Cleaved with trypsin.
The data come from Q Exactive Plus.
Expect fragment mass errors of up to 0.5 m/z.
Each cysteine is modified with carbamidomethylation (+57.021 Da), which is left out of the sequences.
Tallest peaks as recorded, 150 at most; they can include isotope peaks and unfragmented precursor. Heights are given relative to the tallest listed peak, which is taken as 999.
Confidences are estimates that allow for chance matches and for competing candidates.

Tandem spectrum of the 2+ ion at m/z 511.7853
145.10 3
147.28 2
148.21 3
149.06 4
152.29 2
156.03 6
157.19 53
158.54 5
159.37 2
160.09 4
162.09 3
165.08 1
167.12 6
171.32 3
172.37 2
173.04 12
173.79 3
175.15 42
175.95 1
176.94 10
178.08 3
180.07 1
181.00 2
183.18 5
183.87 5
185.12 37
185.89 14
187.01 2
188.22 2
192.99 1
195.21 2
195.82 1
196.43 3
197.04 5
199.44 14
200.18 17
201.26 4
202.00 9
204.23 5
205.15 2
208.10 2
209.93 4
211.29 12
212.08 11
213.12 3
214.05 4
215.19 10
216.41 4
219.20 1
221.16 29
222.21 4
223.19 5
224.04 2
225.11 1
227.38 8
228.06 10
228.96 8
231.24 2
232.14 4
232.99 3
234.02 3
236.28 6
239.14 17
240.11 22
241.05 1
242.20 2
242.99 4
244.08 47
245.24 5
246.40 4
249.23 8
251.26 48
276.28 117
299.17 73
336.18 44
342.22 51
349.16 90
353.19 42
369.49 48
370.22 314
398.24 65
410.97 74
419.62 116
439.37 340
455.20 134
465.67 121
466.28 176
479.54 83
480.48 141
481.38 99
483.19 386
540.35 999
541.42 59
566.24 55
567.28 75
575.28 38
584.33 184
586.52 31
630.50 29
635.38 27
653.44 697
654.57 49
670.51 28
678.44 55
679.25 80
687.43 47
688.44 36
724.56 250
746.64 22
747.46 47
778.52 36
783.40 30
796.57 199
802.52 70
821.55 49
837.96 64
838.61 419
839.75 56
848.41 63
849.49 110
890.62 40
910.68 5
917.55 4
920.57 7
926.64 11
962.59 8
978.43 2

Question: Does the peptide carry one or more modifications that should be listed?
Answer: Modifications to report: none.

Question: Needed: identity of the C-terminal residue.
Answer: Arginine [R].

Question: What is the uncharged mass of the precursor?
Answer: The calculation (m/z − 1.00728) × 2 returns 1021.556 Da.

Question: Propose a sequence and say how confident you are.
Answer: ALNAITYTR (confidence 0.99)

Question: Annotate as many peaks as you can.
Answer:
175.15	y1 +R
276.28	y2 +T
439.37	y3 +Y
540.35	y4 +T
653.44	y5 +I
724.56	y6 +A
838.61	y7 +N
419.62	y7++
185.12	b2 +AL
299.17	b3 +N
370.22	b4 +A
483.19	b5 +I
584.33	b6 +T
747.46	b7 +Y
848.41	b8 +T
635.38	y5-H2O
821.55	y7-NH3
353.19	b4-NH3
466.28	b5-NH3
567.28	b6-NH3
541.42	y4 13C
654.57	y5 13C
839.75	y7 13C

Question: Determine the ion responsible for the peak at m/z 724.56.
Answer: At m/z 724.56 the ion is y6, which denotes the last 6 residues (AITYTR), charge 1+.

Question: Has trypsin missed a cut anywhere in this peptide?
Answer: Missed sites: 0.